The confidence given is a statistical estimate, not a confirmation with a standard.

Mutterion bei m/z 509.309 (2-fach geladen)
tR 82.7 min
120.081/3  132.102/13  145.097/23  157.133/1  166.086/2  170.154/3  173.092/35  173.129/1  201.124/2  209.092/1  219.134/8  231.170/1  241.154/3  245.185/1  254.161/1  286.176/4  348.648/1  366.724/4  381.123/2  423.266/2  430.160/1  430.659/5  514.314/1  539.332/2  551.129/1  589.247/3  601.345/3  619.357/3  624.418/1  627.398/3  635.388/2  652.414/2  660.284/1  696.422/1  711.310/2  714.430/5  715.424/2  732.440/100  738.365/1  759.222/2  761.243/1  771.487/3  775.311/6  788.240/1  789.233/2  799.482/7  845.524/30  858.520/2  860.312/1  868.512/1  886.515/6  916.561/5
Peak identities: 120.08 imm(F) | 132.10 y1 | 145.10 a2 | 173.09 b2 | 201.12 y2-H2O | 219.13 y2 | 254.16 internal PR | 286.18 b3 | 366.72 y6²⁺ | 423.27 y7²⁺ | 514.31 internal PRIF | 539.33 b5 | 601.35 internal PRIFS | 624.42 a6 | 635.39 y5 | 652.41 b6 | 714.43 y6-H2O | 732.44 y6 | 771.49 a7 | 799.48 b7 | 845.52 y7 | 858.52 a8 | 868.51 b8-H2O | 886.52 b8 | 916.56 y8
Peptide candidates:
1) TALPRIFSL	very strong
Modified residues: none; Chemical formula: C48H80N12O12; Calculated mass: 1016.6019 Da; Share of listed intensity explained: 83%; Bonds covered: 8 of 8; Protein: Antigen peptide transporter 1 (TAP1, Q03518); Location: 38-46; Taxon: Homo sapiens

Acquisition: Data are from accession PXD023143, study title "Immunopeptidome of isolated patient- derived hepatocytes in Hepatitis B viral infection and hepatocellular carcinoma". Organism: Homo sapiens. The sample: extract: HLA-I bound peptides (immunoprecipitation). Peptides analyzed as is, no protease digest. Which instrument and fragmentation? Orbitrap Fusion Lumos and HCD.